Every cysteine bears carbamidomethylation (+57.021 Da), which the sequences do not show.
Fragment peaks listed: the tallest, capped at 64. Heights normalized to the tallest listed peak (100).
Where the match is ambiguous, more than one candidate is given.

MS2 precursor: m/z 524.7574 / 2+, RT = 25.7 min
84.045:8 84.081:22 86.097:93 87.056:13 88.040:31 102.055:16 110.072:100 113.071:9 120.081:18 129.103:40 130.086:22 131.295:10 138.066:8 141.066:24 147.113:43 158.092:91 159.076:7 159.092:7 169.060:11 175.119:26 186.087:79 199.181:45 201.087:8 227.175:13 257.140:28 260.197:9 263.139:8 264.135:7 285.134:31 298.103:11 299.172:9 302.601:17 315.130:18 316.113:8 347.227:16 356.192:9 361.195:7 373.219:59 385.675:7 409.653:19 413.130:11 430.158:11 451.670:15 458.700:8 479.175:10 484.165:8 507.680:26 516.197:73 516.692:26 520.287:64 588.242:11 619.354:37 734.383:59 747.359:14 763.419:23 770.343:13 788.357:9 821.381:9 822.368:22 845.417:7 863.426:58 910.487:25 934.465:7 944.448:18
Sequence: NAEDVFPTR
Confidence: secure, 99%
Modifications: none; Molecular formula: C45H69N13O16; Monoisotopic mass: 1047.4985 Da; Precursor error: +1.6 ppm; Bond coverage: 7 of 8; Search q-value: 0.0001; Neutral mass: 1047.500 Da; Order not fixed by the main ion series: P7-T8
Matched peaks:
84.045 8 imm. E-H2O
84.081 22 none
86.097 93 none
87.056 13 a1
88.040 31 imm. D
102.055 16 imm. E
110.072 100 none
113.071 9 none
120.081 18 imm. F
129.103 40 none
130.086 22 none
131.295 10 none
138.066 8 none
141.066 24 none
147.113 43 none
158.092 91 a2
159.076 7 none
159.092 7 none
169.060 11 b2-NH3
175.119 26 y1
186.087 79 b2
199.181 45 none
201.087 8 none
227.175 13 none
257.140 28 none
260.197 9 none
263.139 8 none
264.135 7 none
285.134 31 none
298.103 11 b3-NH3
299.172 9 none
302.601 17 none
315.130 18 b3
316.113 8 int. AED
347.227 16 none
356.192 9 y3-NH3
361.195 7 none
373.219 59 y3
385.675 7 none
409.653 19 none
413.130 11 b4-NH3
430.158 11 b4
451.670 15 none
458.700 8 none
479.175 10 none
484.165 8 none
507.680 26 none
516.197 73 none
516.692 26 none
520.287 64 y4
588.242 11 none
619.354 37 y5
734.383 59 y6
747.359 14 none
763.419 23 none
770.343 13 none
788.357 9 none
821.381 9 none
822.368 22 none
845.417 7 y7-H2O
863.426 58 y7
910.487 25 none
934.465 7 y8
944.448 18 none

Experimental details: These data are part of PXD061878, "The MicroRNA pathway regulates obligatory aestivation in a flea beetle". The sample originates from Psylliodes chrysocephalus. Experimental condition: material: whole body, adult females (pool of 4). The sample was digested using trypsin. Instrument and fragmentation method: Q Exactive, HCD.